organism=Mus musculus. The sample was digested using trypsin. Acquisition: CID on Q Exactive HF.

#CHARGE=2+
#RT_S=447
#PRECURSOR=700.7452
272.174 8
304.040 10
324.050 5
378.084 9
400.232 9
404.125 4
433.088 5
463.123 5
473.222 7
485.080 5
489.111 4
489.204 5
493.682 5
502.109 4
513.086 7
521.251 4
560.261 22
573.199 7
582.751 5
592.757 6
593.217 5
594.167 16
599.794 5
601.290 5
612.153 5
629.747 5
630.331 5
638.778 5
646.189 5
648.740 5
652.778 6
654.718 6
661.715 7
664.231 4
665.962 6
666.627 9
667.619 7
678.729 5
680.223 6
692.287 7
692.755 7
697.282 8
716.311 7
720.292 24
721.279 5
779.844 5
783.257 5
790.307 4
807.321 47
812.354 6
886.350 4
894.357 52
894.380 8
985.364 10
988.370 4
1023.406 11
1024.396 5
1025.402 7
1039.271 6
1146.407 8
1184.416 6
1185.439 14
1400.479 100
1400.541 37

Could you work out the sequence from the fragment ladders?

A precursor at m/z 700.7452 with charge 2+ means a neutral mass of 1399.476 Da.

The y series is read from the C-terminus and starts from water plus a proton (19.018):
y2 272.174: +253.156 = perhaps P + R (order unknown)
y3 400.232: +128.058 = Q
y4 560.261: +160.029 = C(+57.02)
y5 720.292: +160.031 = C(+57.02)
y6 807.321: +87.029 = S
y7 894.357: +87.036 = S
y8 1023.406: +129.049 = E
Delta mass, final y ion to intact peptide (MH+): 377.08 = an unresolved gap

We read the b series from the N-terminus, starting from a proton (1.007):
b? 378.084: +377.077 = an unresolved gap
b? 594.167: +216.083 = perhaps D + T, or E + S (order unknown)

These singly charged ions give only part of the sequence: (377.077 Da)ESSC(cam)C(cam)Q(253.156 Da).

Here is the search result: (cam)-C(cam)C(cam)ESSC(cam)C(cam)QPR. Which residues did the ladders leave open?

- (cam)-C(cam)C(cam): calculated 377.083, observed 377.077
- PR: calculated 253.154, observed 253.156
Its calculated mass is 1399.474 Da, and the precursor gives 1399.476.

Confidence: strong
Explained peaks: prec = 1400.479 | y7 = 894.357 | y6 = 807.321 | y5 = 720.292 | y4 = 560.261 | b4 = 594.167 | y8 = 1023.406 | b2 = 378.084 | y3 = 400.232 | y2 = 272.174 | y6-17 = 790.307